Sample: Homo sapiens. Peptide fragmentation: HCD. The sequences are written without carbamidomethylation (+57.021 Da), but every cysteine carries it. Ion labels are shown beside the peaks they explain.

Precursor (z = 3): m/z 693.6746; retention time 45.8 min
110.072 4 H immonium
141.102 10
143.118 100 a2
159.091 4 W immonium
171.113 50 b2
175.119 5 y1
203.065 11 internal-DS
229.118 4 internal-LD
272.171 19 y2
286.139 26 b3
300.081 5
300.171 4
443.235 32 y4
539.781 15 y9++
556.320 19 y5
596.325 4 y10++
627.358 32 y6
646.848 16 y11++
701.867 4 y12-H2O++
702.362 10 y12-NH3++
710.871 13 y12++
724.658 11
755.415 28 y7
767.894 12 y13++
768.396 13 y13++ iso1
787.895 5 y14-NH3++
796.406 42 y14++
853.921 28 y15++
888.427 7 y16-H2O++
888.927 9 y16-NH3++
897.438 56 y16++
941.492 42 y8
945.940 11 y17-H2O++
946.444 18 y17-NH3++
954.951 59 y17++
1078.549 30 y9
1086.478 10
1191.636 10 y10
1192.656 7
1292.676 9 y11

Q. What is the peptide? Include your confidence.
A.
1. GLDSDGNQTLHWQAIGNPR	0.99

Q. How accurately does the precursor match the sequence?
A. The calculated value is m/z 693.6716, and the resulting error is +4.3 ppm.